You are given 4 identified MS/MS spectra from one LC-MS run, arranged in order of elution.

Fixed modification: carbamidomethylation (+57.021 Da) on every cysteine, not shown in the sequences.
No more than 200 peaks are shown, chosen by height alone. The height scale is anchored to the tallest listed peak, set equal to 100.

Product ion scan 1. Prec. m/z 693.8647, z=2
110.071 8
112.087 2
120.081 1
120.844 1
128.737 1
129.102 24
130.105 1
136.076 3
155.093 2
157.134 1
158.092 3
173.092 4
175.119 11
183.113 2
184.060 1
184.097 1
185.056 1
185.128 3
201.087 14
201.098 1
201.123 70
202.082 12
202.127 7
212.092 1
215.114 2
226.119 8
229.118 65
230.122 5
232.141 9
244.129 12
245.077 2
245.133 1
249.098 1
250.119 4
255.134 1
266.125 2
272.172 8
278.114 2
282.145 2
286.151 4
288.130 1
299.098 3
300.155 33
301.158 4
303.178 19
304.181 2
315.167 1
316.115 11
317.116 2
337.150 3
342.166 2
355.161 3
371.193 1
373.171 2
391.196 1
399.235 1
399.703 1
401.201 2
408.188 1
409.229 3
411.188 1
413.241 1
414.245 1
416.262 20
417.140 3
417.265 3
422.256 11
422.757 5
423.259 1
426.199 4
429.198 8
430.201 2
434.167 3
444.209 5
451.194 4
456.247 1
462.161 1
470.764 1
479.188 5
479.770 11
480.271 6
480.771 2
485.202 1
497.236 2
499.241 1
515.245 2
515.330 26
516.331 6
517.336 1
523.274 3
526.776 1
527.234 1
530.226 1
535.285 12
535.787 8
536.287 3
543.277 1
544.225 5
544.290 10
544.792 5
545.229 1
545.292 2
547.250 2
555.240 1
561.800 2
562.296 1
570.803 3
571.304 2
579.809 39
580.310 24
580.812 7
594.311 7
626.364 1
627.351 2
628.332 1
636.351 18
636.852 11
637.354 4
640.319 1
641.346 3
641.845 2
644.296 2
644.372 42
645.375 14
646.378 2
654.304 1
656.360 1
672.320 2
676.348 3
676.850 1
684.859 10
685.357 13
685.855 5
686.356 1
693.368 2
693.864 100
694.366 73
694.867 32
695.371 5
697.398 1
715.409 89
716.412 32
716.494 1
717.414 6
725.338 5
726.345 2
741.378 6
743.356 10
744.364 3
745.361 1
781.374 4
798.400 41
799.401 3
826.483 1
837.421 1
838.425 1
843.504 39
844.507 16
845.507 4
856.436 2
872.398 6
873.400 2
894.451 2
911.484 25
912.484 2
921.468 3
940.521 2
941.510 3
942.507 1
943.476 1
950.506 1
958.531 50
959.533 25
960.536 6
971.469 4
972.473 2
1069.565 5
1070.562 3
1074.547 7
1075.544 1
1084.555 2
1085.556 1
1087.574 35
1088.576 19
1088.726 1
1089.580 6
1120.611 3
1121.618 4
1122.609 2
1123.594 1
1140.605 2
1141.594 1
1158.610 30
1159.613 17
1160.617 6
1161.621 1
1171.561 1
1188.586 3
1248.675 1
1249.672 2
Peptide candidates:
#1 DLAEDKAEVIAGR (99%)
Fragment ions: y1 +R = 175.119; y2 +G = 232.141; y3 +A = 303.178; y4 +I = 416.262; y5 +V = 515.330; y6 +E = 644.372; y7 +A = 715.409; y8 +K = 843.504; y8(2+) = 422.256; y9 +D = 958.531; y9(2+) = 479.770; y10 +E = 1087.574; y10(2+) = 544.290; y11 +A = 1158.610; y11(2+) = 579.809; y12(2+) +L = 636.351; b2 +DL = 229.118; b3 +A = 300.155; b4 +E = 429.198; b5 +D = 544.225; b6 +K = 672.320; b7 +A = 743.356; b8 +E = 872.398; b9 +V = 971.469; b10 +I = 1084.555; y1-NH3 = 158.092; y2-NH3 = 215.114; y3-NH3 = 286.151; y4-NH3 = 399.235; y6-H2O = 626.364; y6-NH3 = 627.351; y7-H2O = 697.398; y8-NH3 = 826.483; y9-H2O = 940.521; y9-NH3 = 941.510; y9-H2O(2+) = 470.764; y10-H2O = 1069.565; y10-H2O(2+) = 535.285; y11-H2O = 1140.605; y11-NH3 = 1141.594; y11-H2O(2+) = 570.803; b3-H2O = 282.145; b4-H2O = 411.188; b6-H2O = 654.304; a2 = 201.123; a4 = 401.201; a9 = 943.476; p-H2O(2+) = 684.859; p-NH3(2+) = 685.357; p(2+) = 693.864; internal LA-CO = 157.134; internal AE-CO = 173.092; internal LA = 185.128; internal AE = 201.087; internal DK = 244.129; internal ED = 245.077; internal DKA = 315.167; internal AED = 316.115; internal EDK-H2O = 355.161; internal EDK = 373.171; internal AEVI = 413.241; internal AEDK = 444.209; imm. R-NH3 = 112.087; a2+i = 202.127; b2+i = 230.122; internal DK+i = 245.133; b3+i = 301.158; y3+i = 304.181; internal AED+i = 317.116; y4+i = 417.265; y8(2+)+i = 422.757; y8(2+)+2i = 423.259; b4+i = 430.201; y9(2+)+i = 480.271; y9(2+)+2i = 480.771; y5+i = 516.331; y5+2i = 517.336; y10-H2O(2+)+i = 535.787; y10-H2O(2+)+2i = 536.287; y10(2+)+i = 544.792; b5+i = 545.229; y10(2+)+2i = 545.292; y11-H2O(2+)+i = 571.304; y11(2+)+i = 580.310; y11(2+)+2i = 580.812; y12(2+)+i = 636.852; y12(2+)+2i = 637.354; y6+i = 645.375; y6+2i = 646.378; p-NH3(2+)+i = 685.855; p-NH3(2+)+2i = 686.356; p(2+)+i = 694.366; p(2+)+2i = 694.867; p(2+)+3i = 695.371; y7+i = 716.412; y7+2i = 717.414; b7+i = 744.364; b7+2i = 745.361; y8+i = 844.507; y8+2i = 845.507; b8+i = 873.400; y9-NH3+i = 942.507; y9+i = 959.533; y9+2i = 960.536; b9+i = 972.473; y10-H2O+i = 1070.562; b10+i = 1085.556; y10+i = 1088.576; y10+2i = 1089.580; y11+i = 1159.613; y11+2i = 1160.617; y11+3i = 1161.621

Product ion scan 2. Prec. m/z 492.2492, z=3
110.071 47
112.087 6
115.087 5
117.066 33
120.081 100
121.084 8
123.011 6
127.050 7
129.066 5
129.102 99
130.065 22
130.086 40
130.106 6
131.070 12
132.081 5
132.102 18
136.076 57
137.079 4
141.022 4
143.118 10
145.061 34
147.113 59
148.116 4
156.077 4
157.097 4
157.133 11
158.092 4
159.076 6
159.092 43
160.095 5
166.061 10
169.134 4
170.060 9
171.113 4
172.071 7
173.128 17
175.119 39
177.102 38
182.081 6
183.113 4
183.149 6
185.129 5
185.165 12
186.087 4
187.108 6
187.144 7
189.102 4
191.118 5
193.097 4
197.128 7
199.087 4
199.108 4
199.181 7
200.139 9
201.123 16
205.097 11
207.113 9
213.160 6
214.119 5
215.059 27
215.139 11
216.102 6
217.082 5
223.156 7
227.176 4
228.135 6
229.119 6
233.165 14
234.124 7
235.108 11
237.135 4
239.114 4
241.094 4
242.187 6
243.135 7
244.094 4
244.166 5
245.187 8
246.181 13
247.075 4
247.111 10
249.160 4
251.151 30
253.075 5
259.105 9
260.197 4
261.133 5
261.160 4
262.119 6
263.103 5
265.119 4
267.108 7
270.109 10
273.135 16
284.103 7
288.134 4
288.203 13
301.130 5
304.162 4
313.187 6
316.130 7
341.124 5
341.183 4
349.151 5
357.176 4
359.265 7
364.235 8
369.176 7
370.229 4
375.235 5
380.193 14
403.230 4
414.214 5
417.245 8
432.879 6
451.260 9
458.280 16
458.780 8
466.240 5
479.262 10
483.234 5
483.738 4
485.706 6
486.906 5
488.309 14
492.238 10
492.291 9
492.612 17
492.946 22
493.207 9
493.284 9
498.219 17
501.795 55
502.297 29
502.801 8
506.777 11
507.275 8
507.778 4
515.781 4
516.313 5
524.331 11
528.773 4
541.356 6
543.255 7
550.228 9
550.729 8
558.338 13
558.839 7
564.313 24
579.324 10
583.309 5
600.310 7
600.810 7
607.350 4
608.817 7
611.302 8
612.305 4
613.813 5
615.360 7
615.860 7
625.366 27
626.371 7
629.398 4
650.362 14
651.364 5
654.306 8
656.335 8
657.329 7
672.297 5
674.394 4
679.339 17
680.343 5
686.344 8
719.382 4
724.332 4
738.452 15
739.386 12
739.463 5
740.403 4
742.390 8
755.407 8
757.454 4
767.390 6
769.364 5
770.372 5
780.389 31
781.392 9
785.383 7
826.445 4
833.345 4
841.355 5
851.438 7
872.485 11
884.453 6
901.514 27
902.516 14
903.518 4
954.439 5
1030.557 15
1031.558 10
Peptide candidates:
#1 SGNWEYLHELVK (99%)
Fragment ions: y1 +K = 147.113; y2 +V = 246.181; y3 +L = 359.265; y4 +E = 488.309; y5 +H = 625.366; y5(2+) = 313.187; y6 +L = 738.452; y7 +Y = 901.514; y7(2+) = 451.260; y8 +E = 1030.557; y8(2+) = 515.781; y9(2+) +W = 608.817; b2 +SG = 145.061; b3 +N = 259.105; y1-H2O = 129.102; y1-NH3 = 130.086; y5-H2O = 607.350; y8-H2O(2+) = 506.777; y9-NH3(2+) = 600.310; y10-NH3(2+) = 657.329; b2-H2O = 127.050; b3-H2O = 241.094; b7-NH3 = 833.345; b8-NH3(2+) = 485.706; b9-NH3(2+) = 550.228; a2 = 117.066; internal LHE = 380.193; internal YLH = 414.214; internal HELV = 479.262; internal EYLH = 543.255; imm. H = 110.071; imm. Y = 136.076; imm. W = 159.092; y1-H2O+i = 130.106; imm. Y+i = 137.079; y1+i = 148.116; imm. W+i = 160.095; y8-H2O(2+)+i = 507.275; y8-H2O(2+)+2i = 507.778; b9-NH3(2+)+i = 550.729; y9-NH3(2+)+i = 600.810; y5+i = 626.371; y7+i = 902.516; y7+2i = 903.518; y8+i = 1031.558

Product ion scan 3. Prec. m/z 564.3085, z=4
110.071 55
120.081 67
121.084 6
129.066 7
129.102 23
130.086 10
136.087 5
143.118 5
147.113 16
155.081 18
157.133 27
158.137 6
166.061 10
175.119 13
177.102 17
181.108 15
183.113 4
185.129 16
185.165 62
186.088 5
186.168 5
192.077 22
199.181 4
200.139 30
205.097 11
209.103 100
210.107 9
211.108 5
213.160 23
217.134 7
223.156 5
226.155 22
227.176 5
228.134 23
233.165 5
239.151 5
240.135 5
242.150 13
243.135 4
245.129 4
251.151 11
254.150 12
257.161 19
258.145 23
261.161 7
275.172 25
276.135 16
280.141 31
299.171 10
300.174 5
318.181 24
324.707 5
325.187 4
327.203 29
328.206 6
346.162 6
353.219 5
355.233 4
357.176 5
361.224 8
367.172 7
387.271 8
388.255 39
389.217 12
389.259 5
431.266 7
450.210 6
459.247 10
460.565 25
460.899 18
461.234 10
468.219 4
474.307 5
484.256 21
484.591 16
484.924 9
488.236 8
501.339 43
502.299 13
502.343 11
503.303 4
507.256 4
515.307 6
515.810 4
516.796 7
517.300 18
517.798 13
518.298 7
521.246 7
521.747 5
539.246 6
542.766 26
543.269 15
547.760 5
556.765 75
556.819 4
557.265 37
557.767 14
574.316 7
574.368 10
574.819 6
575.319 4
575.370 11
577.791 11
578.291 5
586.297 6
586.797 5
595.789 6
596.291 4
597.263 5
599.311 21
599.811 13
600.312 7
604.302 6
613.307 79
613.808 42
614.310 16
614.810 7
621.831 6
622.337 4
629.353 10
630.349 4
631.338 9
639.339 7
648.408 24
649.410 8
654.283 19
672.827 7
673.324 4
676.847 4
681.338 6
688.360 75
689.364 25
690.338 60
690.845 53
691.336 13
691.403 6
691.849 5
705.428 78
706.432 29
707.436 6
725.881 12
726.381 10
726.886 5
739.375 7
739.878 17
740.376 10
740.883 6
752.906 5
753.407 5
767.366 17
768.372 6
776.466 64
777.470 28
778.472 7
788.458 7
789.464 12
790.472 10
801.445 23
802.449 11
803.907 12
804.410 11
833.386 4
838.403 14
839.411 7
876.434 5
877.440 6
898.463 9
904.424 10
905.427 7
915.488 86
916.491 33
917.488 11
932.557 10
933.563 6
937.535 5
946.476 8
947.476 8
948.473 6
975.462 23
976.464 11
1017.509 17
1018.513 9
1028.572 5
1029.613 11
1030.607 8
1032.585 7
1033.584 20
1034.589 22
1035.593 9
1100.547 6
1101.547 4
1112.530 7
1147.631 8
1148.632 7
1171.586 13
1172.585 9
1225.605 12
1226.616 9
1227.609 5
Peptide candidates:
#1 AHASTEGIAHHLPGVAGFLLQK (99%)
Fragment ions: y1 +K = 147.113; y2 +Q = 275.172; y3 +L = 388.255; y4 +L = 501.339; y5 +F = 648.408; y5(2+) = 324.707; y6 +G = 705.428; y6(2+) = 353.219; y7 +A = 776.466; y9 +GV = 932.557; y10 +P = 1029.613; y10(2+) = 515.307; b2 +AH = 209.103; b3 +A = 280.141; b4 +S = 367.172; b5 +T = 468.219; b6 +E = 597.263; b7 +G = 654.283; b8 +I = 767.366; b9 +A = 838.403; b10 +H = 975.462; b10(2+) = 488.236; b11 +H = 1112.530; b11(2+) = 556.765; b12 +L = 1225.605; b12(2+) = 613.307; b14(2+) +PG = 690.338; b14(3+) = 460.565; b15(2+) +V = 739.878; b17(2+) +AG = 803.907; b18(2+) +F = 877.440; y1-H2O = 129.102; y1-NH3 = 130.086; y2-H2O = 257.161; y2-NH3 = 258.145; b5-H2O = 450.210; b11-H2O(2+) = 547.760; b12-H2O(2+) = 604.302; b14-H2O(2+) = 681.338; a2 = 181.108; a8 = 739.375; internal AG = 129.066; internal PG = 155.081; internal GF-CO = 177.102; internal LL-CO = 199.181; internal GF = 205.097; internal HL-CO = 223.156; internal LL = 227.176; internal GVA = 228.134; internal FL-CO = 233.165; internal LQ = 242.150; internal HL = 251.151; internal PGV = 254.150; internal FL = 261.161; internal AGF = 276.135; internal GFL = 318.181; internal PGVA = 325.187; internal AHH = 346.162; internal LLQ = 355.233; internal AGFL = 389.217; internal GFLL = 431.266; internal IAHH = 459.247; internal FLLQ = 502.299; imm. H = 110.071; imm. F = 120.081; imm. F+i = 121.084; b2+i = 210.107; y3+i = 389.259; b14(3+)+i = 460.899; b14(3+)+2i = 461.234; y4+i = 502.343; internal FLLQ+i = 503.303; y10(2+)+i = 515.810; b11(2+)+i = 557.265; b11(2+)+2i = 557.767; b12(2+)+i = 613.808; b12(2+)+2i = 614.310; b12(2+)+3i = 614.810; y5+i = 649.410; b14(2+)+i = 690.845; y6+i = 706.432; y6+2i = 707.436; b15(2+)+i = 740.376; b15(2+)+2i = 740.883; b8+i = 768.372; y7+i = 777.470; y7+2i = 778.472; b17(2+)+i = 804.410; b9+i = 839.411; y9+i = 933.563; b10+i = 976.464; b12+i = 1226.616; b12+2i = 1227.609
Likely co-fragmented peptide: LANLENPFVDGTIKR (3+, m/z 562.98): y1 = 175.119; b2 = 185.129; b3 = 299.171; y5 = 574.368; y7 = 788.458; y9 = 1032.585

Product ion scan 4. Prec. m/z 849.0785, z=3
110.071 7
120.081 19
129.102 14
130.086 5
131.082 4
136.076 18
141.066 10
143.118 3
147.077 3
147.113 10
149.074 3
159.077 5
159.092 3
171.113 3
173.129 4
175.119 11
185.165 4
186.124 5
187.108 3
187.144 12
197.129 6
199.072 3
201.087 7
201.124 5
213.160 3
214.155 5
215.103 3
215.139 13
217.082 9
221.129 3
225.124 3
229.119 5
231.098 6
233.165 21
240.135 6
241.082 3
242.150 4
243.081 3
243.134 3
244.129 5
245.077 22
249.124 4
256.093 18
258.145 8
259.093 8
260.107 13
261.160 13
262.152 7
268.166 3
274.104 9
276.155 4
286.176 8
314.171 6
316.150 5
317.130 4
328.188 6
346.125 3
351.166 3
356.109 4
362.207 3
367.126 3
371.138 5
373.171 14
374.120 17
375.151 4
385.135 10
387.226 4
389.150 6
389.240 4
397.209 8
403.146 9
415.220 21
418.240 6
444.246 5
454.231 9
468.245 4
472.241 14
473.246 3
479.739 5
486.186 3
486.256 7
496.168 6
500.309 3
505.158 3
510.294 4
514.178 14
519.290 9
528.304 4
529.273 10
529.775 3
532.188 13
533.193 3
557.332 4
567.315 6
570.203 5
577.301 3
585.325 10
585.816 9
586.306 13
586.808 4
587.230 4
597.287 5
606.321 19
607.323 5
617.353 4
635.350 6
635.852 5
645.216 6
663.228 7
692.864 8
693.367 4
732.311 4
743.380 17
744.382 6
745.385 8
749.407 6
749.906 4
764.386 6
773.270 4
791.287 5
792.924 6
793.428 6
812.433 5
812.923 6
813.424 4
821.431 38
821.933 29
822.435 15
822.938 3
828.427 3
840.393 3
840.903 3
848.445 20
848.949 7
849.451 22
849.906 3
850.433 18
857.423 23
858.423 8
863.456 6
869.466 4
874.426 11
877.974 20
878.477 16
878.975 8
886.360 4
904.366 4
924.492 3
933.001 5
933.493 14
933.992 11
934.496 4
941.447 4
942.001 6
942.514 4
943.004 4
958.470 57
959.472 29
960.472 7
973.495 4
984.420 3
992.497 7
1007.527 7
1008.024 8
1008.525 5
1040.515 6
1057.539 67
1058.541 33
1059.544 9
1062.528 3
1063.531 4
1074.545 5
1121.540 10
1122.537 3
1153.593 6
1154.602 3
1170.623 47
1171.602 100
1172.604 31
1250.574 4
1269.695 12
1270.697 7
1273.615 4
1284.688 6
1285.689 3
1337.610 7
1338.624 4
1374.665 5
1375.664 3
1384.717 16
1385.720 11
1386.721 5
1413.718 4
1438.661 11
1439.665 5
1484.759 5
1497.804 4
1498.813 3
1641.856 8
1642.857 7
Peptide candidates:
#1 GTDEEMQIGSLDVIVTNHSTGVSR (99%)
Fragment ions: y1 +R = 175.119; y2 +S = 262.152; y4 +GV = 418.240; y5 +T = 519.290; y6 +S = 606.321; y7 +H = 743.380; y8 +N = 857.423; y9 +T = 958.470; y9(2+) = 479.739; y10 +V = 1057.539; y10(2+) = 529.273; y11 +I = 1170.623; y11(2+) = 585.816; y12 +V = 1269.695; y12(2+) = 635.350; y13 +D = 1384.717; y13(2+) = 692.864; y14 +L = 1497.804; y14(2+) = 749.407; y15(2+) +S = 792.924; y16 +G = 1641.856; y16(2+) = 821.431; y17(2+) +I = 877.974; y18(2+) +Q = 942.001; y19(2+) +M = 1007.527; b2 +GT = 159.077; b3 +D = 274.104; b4 +E = 403.146; b5 +E = 532.188; b6 +M = 663.228; b7 +Q = 791.287; b8 +I = 904.366; y8-NH3 = 840.393; y9-NH3 = 941.447; y10-NH3 = 1040.515; y11-NH3 = 1153.593; y11-NH3(2+) = 577.301; y16-H2O(2+) = 812.433; y16-NH3(2+) = 812.923; y17-NH3(2+) = 869.466; y18-H2O(2+) = 933.001; y18-NH3(2+) = 933.493; y20-NH3(2+) = 1063.531; b2-H2O = 141.066; b3-H2O = 256.093; b4-H2O = 385.135; b5-H2O = 514.178; b6-H2O = 645.216; b7-H2O = 773.270; b8-H2O = 886.360; a2 = 131.082; a4 = 375.151; internal IG-CO = 143.118; internal IG = 171.113; internal SL-CO = 173.129; internal VI-CO = 185.165; internal VS = 187.108; internal TD-H2O = 199.072; internal SL = 201.124; internal VI = 213.160; internal QI-CO = 214.155; internal DV = 215.103; internal TD = 217.082; internal LD = 229.119; internal EE-CO = 231.098; internal IGS-H2O = 240.135; internal EE-H2O = 241.082; internal QI = 242.150; internal GVS = 244.129; internal DE = 245.077; internal IGS = 258.145; internal EE = 259.093; internal MQ = 260.107; internal SLD = 316.150; internal LDV = 328.188; internal TDE = 346.125; internal DEE-H2O = 356.109; internal EMQ-H2O = 371.138; internal GSLD = 373.171; internal DEE = 374.120; internal EMQ = 389.150; internal SLDV = 415.220; internal DEEM = 505.158; imm. H = 110.071; y10(2+)+i = 529.775; b5+i = 533.193; y6+i = 607.323; y12(2+)+i = 635.852; y13(2+)+i = 693.367; y7+i = 744.382; y14(2+)+i = 749.906; y15(2+)+i = 793.428; y16-NH3(2+)+i = 813.424; y16(2+)+i = 821.933; y16(2+)+2i = 822.435; y16(2+)+3i = 822.938; y8+i = 858.423; y17(2+)+i = 878.477; y17(2+)+2i = 878.975; y18-NH3(2+)+i = 933.992; y18-NH3(2+)+2i = 934.496; y9+i = 959.472; y9+2i = 960.472; y19(2+)+i = 1008.024; y19(2+)+2i = 1008.525; y10+i = 1058.541; y10+2i = 1059.544; y11-NH3+i = 1154.602; y12+i = 1270.697; y13+i = 1385.720; y13+2i = 1386.721; y14+i = 1498.813; y16+i = 1642.857
Likely co-fragmented peptide: IFTSEEEVM[Oxidation]DIIEK (2+, m/z 849.91): y1 = 147.113; b2 = 261.160; y2 = 276.155; b3 = 362.207; y3 = 389.240; y5 = 617.353; y6 = 764.386; y7 = 863.456; y8 = 992.497; y9 = 1121.540; y11 = 1337.610; y12 = 1438.661

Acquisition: Peptides were produced with trypsin as the protease. The peptide ions were fragmented by HCD; the mass spectrometer was Orbitrap Exploris 480.